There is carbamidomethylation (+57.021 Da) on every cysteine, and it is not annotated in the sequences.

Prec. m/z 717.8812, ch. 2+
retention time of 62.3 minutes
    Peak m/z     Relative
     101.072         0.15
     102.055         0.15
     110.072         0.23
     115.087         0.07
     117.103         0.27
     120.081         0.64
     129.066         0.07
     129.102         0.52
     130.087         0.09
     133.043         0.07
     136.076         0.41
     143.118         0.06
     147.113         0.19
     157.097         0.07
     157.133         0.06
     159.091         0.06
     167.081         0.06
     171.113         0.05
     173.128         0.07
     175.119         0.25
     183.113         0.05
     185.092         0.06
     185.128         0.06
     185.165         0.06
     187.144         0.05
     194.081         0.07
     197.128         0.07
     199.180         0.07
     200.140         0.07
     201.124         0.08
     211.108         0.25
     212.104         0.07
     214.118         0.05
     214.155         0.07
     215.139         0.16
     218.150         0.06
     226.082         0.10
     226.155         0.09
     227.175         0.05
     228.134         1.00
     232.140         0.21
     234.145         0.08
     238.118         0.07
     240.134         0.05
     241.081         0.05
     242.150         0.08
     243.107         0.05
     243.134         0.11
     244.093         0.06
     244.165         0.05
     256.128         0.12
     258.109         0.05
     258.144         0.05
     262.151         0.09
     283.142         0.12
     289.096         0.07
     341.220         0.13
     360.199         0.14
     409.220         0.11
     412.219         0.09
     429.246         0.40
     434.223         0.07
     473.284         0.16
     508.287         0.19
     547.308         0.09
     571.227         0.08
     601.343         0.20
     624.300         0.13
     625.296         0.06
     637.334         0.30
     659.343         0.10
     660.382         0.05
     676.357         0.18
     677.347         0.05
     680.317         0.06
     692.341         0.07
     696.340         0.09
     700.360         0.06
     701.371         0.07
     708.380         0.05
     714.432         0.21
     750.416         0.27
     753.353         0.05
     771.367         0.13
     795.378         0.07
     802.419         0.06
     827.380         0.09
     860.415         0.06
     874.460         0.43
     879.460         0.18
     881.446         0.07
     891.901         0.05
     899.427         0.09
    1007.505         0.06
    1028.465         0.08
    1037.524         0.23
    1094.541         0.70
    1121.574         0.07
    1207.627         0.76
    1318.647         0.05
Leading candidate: VQLGYCLQLQGR
Assignment confidence: confident, 99%
Close rivals: nothing close
Modified residues: only the fixed ones
Formula: C62H103N19O18S
Error: +2.0 ppm
Intensity explained: 39%
Bond coverage: 10 of 11
Stretches of unproven order: V1-Q2
Marked peaks: y1 175.12 | y2 232.14 | y3 360.20 | y4 473.28 | y5 601.34 | y6 714.43 | y7 874.46 | y8 1037.52 | y9 1094.54 | y10 1207.63 | b2 228.13 | b3 341.22 | y11-NH3 1318.65 | b2-NH3 211.11 | a2 200.14 | immonium Q 101.07 | immonium C(cam) 133.04 | immonium Y 136.08
Further peaks fit a co-eluting peptide: DGPKPEFQENQEIEVFSR (3+), giving y2 262.15 | y3 409.22 | y4 508.29 | b6 624.30 | y5 637.33 | y6 750.42 | b7 771.37 | y7 879.46 | b8 899.43 | b9 1028.47

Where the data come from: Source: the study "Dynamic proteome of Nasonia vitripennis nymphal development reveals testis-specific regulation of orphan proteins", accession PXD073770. The specimen is from Nasonia vitripennis. Proteins were subjected to digestion with trypsin. The instrument was Q Exactive HF.